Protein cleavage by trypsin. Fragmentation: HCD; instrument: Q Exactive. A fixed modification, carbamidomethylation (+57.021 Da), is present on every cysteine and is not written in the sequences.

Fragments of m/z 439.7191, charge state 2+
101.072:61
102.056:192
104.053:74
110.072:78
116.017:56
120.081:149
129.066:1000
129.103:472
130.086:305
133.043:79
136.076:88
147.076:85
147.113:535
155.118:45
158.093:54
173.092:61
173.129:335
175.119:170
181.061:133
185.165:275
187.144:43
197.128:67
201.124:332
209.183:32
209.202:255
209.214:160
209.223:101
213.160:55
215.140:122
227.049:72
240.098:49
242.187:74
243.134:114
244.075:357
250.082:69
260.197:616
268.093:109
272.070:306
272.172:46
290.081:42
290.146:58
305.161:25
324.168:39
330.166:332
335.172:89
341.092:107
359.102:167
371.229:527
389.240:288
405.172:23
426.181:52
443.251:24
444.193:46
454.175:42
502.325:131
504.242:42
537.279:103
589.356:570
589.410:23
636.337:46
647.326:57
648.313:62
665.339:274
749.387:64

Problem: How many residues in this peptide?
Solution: 7 residues in total.

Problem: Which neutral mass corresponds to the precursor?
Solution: 877.424 Da, i.e. (m/z − 1.00728) × 2.

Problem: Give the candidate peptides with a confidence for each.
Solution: ECSIELK
ID confidence: 99%

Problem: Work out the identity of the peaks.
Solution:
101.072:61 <none>
102.056:192 <a1>
104.053:74 <none>
110.072:78 <none>
116.017:56 <none>
120.081:149 <none>
129.066:1000 <none>
129.103:472 <y1-18>
130.086:305 <y1-17>
133.043:79 <C(cam) immonium>
136.076:88 <none>
147.076:85 <none>
147.113:535 <y1>
155.118:45 <none>
158.093:54 <none>
173.092:61 <none>
173.129:335 <none>
175.119:170 <none>
181.061:133 <none>
185.165:275 <none>
187.144:43 <none>
197.128:67 <none>
201.124:332 <none>
209.183:32 <none>
209.202:255 <none>
209.214:160 <none>
209.223:101 <none>
213.160:55 <none>
215.140:122 <none>
227.049:72 <none>
240.098:49 <none>
242.187:74 <y2-18>
243.134:114 <none>
244.075:357 <none>
250.082:69 <none>
260.197:616 <y2>
268.093:109 <none>
272.070:306 <b2-18>
272.172:46 <none>
290.081:42 <b2>
290.146:58 <none>
305.161:25 <none>
324.168:39 <none>
330.166:332 <int. SIE>
335.172:89 <none>
341.092:107 <none>
359.102:167 <b3-18>
371.229:527 <y3-18>
389.240:288 <y3>
405.172:23 <none>
426.181:52 <none>
443.251:24 <int. SIEL>
444.193:46 <none>
454.175:42 <none>
502.325:131 <y4>
504.242:42 <none>
537.279:103 <none>
589.356:570 <y5>
589.410:23 <none>
636.337:46 <none>
647.326:57 <none>
648.313:62 <none>
665.339:274 <none>
749.387:64 <y6>

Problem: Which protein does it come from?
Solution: 40S ribosomal protein S3a (BOX15_Mlig032962g1, A0A267GAM0), residues 176 to 182 (not unique: other genes encoding it, 2).

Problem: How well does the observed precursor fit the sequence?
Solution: The error is +2.4 ppm, given a calculated m/z of 439.7180.